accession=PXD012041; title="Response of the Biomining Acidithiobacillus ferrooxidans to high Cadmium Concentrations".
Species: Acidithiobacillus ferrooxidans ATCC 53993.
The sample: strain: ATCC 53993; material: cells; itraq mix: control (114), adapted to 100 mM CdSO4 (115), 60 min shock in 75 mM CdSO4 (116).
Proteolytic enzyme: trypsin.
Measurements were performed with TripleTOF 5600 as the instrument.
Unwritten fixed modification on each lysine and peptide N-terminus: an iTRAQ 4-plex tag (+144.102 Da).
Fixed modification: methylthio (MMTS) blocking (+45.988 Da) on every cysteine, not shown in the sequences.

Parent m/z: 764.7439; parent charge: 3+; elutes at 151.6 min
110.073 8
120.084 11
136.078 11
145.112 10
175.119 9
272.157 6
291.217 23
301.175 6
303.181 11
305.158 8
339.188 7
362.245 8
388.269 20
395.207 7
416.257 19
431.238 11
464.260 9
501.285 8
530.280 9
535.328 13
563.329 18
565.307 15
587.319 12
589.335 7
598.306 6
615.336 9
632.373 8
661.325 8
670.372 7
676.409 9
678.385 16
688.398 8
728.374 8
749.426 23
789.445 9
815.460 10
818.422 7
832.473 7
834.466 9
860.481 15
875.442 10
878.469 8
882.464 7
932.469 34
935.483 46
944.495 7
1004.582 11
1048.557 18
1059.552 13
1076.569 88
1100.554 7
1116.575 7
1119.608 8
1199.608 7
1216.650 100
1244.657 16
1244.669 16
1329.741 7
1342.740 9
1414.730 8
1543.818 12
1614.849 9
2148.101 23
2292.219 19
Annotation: 175.119 y_1, 464.260 y_4, 565.307 y_5, 678.385 y_6, 749.426 y_7, 878.469 y_8, 935.483 y_9, 1048.557 y_10, 1119.608 y_11, 1216.650 y_12, 303.181 b_2, 416.257 b_3, 563.329 b_4, 676.409 b_5, 1076.569 b_8, 587.319 b_9^2, 1244.669 b_10, 1543.818 b_13, 1614.849 b_14, 1059.552 b_19^2, 305.158 y_2-17, 530.280 b_8-17^2, 670.372 b_11-18^2, 388.269 a_3, 2292.219 precursor
Sequence: GTLFLREDPAIGEAITAAFR (prob. 99%)
Modified residues: only the fixed ones; Calculated monoisotopic mass: 2291.2396 Da; Error: -12.9 ppm; Share of listed intensity explained: 57%; Bond coverage: 14 of 19; Protein match: Mercuric reductase (merA, P17239); Location: 288-307; Precursor neutral mass: 2291.210 Da; Residues whose order the peaks leave open: G1-T2, R6-D8, A17-F19